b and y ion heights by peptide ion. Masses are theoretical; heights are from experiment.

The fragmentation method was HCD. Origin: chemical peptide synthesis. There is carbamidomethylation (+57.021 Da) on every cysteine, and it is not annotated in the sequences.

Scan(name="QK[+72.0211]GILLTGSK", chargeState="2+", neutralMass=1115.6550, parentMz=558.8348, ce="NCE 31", masses=[147.1128, 234.1448, 253.1527, 291.1663, 329.1819, 386.2034, 392.2140, 494.8055, 505.2980, 612.3715, 618.3821, 725.4556, 731.4662, 788.4876, 826.5033, 970.5568, 988.6037], heights=[100, 22, 1, 31, 62, 4, 40, 6, 26, 2, 39, 3, 8, 64, 1, 1, 4], assignment=["y1", "y2", "y5^2", "y3", "b2", "b3", "y4", "y9^2", "y5", "b5", "y6", "b6", "y7", "y8", "b7", "b9", "y9"])

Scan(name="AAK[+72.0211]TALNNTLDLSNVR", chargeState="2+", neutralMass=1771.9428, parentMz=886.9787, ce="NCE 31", masses=[143.0815, 175.1190, 274.1874, 343.1976, 388.2303, 444.2453, 475.2623, 479.2536, 515.2824, 516.2776, 588.3464, 628.3665, 703.3734, 742.4094, 750.3887, 815.9416, 816.4574, 851.4601, 856.4523, 917.5051, 957.5000, 1031.5480, 1145.5909, 1258.6750, 1329.7122, 1430.7598, 1598.8384, 1630.8759], heights=[11, 37, 19, 100, 12, 37, 40, 1, 16, 1, 56, 13, 34, 5, 6, 2, 33, 1, 3, 33, 1, 49, 87, 64, 38, 56, 1, 4], assignment=["b2", "y1", "y2", "b3", "y3", "b4", "y4", "b9^2", "b5", "y9^2", "y5", "b6", "y6", "b7", "b14^2", "y14^2", "y7", "y15^2", "b8", "y8", "b9", "y9", "y10", "y11", "y12", "y13", "b15", "y14"])

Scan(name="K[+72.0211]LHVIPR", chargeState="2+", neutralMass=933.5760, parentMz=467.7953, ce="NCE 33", masses=[175.1190, 272.1717, 311.1952, 314.2074, 332.2130, 367.7372, 385.2558, 451.2664, 484.3242, 550.3348, 621.3831, 663.4188, 734.4672], heights=[25, 28, 100, 5, 9, 16, 37, 26, 63, 11, 78, 3, 17], assignment=["y1", "y2", "y5^2", "b2", "b5^2", "y6^2", "y3", "b3", "y4", "b4", "y5", "b5", "y6"])

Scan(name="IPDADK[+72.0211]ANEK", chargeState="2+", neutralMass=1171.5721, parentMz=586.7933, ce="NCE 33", masses=[147.1128, 211.1441, 276.1554, 326.1711, 390.1983, 397.2082, 461.2354, 512.2351, 530.2513, 661.3515, 712.3512, 776.3785, 783.3883, 847.4156, 897.4312, 962.4425, 1026.4739, 1059.4952], heights=[10, 3, 4, 3, 7, 1, 9, 1, 100, 16, 1, 12, 1, 27, 1, 51, 1, 29], assignment=["y1", "b2", "y2", "b3", "y3", "b4", "y4", "b5", "y9^2", "y5", "b6", "y6", "b7", "y7", "b8", "y8", "b9", "y9"])

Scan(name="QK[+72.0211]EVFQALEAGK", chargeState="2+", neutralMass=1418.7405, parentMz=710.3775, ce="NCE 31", masses=[147.1128, 204.1343, 275.1714, 329.1819, 404.2140, 432.2347, 452.2322, 458.2245, 517.2980, 546.2902, 557.2930, 573.2955, 588.3351, 637.3248, 646.3483, 716.3937, 863.4622, 903.4570, 962.5306, 1091.5731, 1273.6423, 1291.6892], heights=[68, 56, 85, 20, 55, 7, 18, 60, 21, 1, 17, 100, 46, 44, 6, 27, 83, 17, 38, 57, 2, 1], assignment=["y1", "y2", "y3", "b2", "y4", "y8^2", "b7^2", "b3", "y5", "y10^2", "b4", "b9^2", "y6", "b11^2", "y11^2", "y7", "y8", "b7", "y9", "y10", "b11", "y11"])

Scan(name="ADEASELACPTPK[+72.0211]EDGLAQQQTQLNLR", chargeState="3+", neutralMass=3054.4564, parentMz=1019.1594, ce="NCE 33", masses=[175.1190, 187.0713, 288.2030, 316.1139, 387.1510, 402.2459, 474.1831, 515.3300, 603.2256, 643.3886, 716.3098, 744.4363, 787.3469, 872.4948, 956.0002, 1000.5534, 1055.0504, 1128.6119, 1199.6492, 1312.7332, 1369.7546, 1484.7816, 1613.8242, 1910.9930], heights=[44, 16, 32, 44, 19, 51, 4, 63, 21, 35, 17, 79, 14, 67, 63, 80, 11, 74, 100, 12, 34, 22, 22, 15], assignment=["y1", "b2", "y2", "b3", "b4", "y3", "b5", "y4", "b6", "y5", "b7", "y6", "b8", "y7", "y16^2", "y8", "y18^2", "y9", "y10", "y11", "y12", "y13", "y14", "y16"])

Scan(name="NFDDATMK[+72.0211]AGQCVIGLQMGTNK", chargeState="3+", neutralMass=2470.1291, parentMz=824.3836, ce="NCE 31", masses=[147.1128, 261.1557, 262.1186, 362.2034, 377.1456, 419.2249, 481.2604, 492.1725, 498.2106, 533.7291, 550.2654, 562.2399, 563.2096, 626.2692, 664.2573, 674.8392, 678.3239, 738.8685, 755.8187, 791.4080, 795.2978, 840.8715, 848.4294, 954.9706, 961.5135, 995.4139, 1060.5819, 1066.4509, 1123.4724, 1476.7297], heights=[28, 40, 30, 8, 12, 33, 7, 14, 14, 3, 42, 12, 12, 9, 15, 7, 19, 5, 1, 21, 16, 2, 100, 8, 81, 12, 30, 5, 5, 3], assignment=["y1", "y2", "b2", "y3", "b3", "y4", "y9^2", "b4", "b8^2", "b9^2", "y5", "b10^2", "b5", "b11^2", "b6", "y12^2", "y6", "y14^2", "b13^2", "y7", "b7", "b15^2", "y8", "y17^2", "y9", "b8", "y10", "b9", "b10", "y14"])

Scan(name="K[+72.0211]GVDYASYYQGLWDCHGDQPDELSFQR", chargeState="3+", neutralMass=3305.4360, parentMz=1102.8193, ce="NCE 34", masses=[175.1190, 258.1448, 303.1775, 357.2133, 472.2402, 537.2780, 635.3035, 650.3621, 779.4046, 894.4316, 991.4843, 1119.5430, 1234.5698, 1291.5913, 1428.6503], heights=[57, 84, 12, 98, 53, 36, 14, 26, 69, 15, 100, 73, 32, 63, 29], assignment=["y1", "b2", "y2", "b3", "b4", "y4", "b5", "y5", "y6", "y7", "y8", "y9", "y10", "y11", "y12"])

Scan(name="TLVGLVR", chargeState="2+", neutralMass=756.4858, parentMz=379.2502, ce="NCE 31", masses=[175.1190, 215.1390, 272.1843, 274.1874, 314.2074, 328.7263, 371.2289, 387.2714, 444.2929, 484.3130, 543.3613, 583.3813, 656.4454], heights=[11, 37, 3, 2, 1, 1, 1, 3, 45, 1, 100, 1, 3], assignment=["y1", "b2", "y5^2", "y2", "b3", "y6^2", "b4", "y3", "y4", "b5", "y5", "b6", "y6"])

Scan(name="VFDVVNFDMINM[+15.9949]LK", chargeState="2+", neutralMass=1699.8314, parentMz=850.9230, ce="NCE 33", masses=[147.1128, 247.1441, 260.1969, 362.1711, 407.2323, 461.2395, 521.2752, 560.3079, 634.3593, 765.3997, 880.4267, 1027.4951, 1141.5381, 1240.6064, 1339.6748, 1454.7018], heights=[9, 26, 5, 100, 7, 19, 20, 3, 9, 11, 14, 11, 22, 13, 4, 5], assignment=["y1", "b2", "y2", "b3", "y3", "b4", "y4", "b5", "y5", "y6", "y7", "y8", "y9", "y10", "y11", "y12"])